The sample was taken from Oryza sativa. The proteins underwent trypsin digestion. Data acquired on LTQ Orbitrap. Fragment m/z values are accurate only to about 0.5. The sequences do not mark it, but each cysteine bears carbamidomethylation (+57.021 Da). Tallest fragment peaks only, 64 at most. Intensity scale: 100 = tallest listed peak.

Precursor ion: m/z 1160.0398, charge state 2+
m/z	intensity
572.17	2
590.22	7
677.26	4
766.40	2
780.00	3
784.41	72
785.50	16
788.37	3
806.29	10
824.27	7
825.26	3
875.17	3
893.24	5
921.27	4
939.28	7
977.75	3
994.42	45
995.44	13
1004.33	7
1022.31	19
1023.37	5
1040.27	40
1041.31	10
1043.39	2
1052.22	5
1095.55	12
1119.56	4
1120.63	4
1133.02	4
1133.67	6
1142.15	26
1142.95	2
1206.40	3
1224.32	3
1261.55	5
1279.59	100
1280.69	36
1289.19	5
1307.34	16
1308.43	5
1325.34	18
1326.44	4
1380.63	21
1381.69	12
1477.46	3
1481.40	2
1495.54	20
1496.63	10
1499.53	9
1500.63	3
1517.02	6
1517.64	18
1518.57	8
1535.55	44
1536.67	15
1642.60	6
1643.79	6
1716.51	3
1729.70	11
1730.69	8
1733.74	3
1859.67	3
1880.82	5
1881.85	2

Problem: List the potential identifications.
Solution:
1) SEMLESFDTPSTPIPTFEYK (very high)

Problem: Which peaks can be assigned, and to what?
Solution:
m/z 572.17: b5-H2O
m/z 590.22: b5
m/z 677.26: b6
m/z 784.41: y6
m/z 785.50: y6 isotope
m/z 806.29: b7-H2O
m/z 824.27: b7
m/z 825.26: b7 isotope
m/z 921.27: b8-H2O
m/z 939.28: b8
m/z 994.42: y8
m/z 995.44: y8 isotope
m/z 1022.31: b9-H2O
m/z 1023.37: b9-H2O isotope
m/z 1040.27: b9
m/z 1041.31: b9 isotope
m/z 1095.55: y9
m/z 1206.40: b11-H2O
m/z 1224.32: b11
m/z 1261.55: y11-H2O
m/z 1279.59: y11
m/z 1280.69: y11 isotope
m/z 1307.34: b12-H2O
m/z 1325.34: b12
m/z 1326.44: b12 isotope
m/z 1380.63: y12
m/z 1381.69: y12 isotope
m/z 1495.54: y13
m/z 1496.63: y13 isotope
m/z 1517.64: b14-H2O
m/z 1535.55: b14
m/z 1536.67: b14 isotope
m/z 1642.60: y14
m/z 1643.79: y14 isotope
m/z 1729.70: y15
m/z 1730.69: y15 isotope
m/z 1733.74: b16
m/z 1880.82: b17
m/z 1881.85: b17 isotope

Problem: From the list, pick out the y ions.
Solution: y6, y8, y9, y11, y12, y13, y14 and y15.

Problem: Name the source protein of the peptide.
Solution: Os07g0604500 protein (Os07g0604500, Q6Z4G6), residues 204 to 223; number of other genes with the same peptide: 1.

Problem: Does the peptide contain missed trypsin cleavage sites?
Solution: None were missed.